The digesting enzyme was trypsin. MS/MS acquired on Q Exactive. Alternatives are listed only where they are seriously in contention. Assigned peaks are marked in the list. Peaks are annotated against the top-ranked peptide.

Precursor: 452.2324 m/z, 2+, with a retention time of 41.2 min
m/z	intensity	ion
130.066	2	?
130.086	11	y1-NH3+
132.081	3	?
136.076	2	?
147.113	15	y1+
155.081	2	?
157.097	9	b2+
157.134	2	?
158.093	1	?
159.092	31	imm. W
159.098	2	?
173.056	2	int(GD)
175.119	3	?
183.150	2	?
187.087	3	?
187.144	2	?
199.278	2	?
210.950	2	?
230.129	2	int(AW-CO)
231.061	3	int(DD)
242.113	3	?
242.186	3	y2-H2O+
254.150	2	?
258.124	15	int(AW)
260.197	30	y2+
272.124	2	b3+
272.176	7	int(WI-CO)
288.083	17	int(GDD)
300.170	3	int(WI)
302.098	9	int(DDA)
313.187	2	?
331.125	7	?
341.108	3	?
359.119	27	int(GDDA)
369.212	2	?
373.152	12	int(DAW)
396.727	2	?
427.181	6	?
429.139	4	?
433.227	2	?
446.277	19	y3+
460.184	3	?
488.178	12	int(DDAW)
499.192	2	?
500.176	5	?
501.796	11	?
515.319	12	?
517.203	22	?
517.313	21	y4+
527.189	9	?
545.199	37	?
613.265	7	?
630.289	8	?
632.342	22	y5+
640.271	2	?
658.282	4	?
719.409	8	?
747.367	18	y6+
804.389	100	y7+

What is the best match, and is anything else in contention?
VGDDAWIK [near certain]

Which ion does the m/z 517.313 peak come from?
The m/z 517.313 peak is y4+, meaning the last 4 residues (AWIK), charge 1+.

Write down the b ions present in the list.
b2 and b3.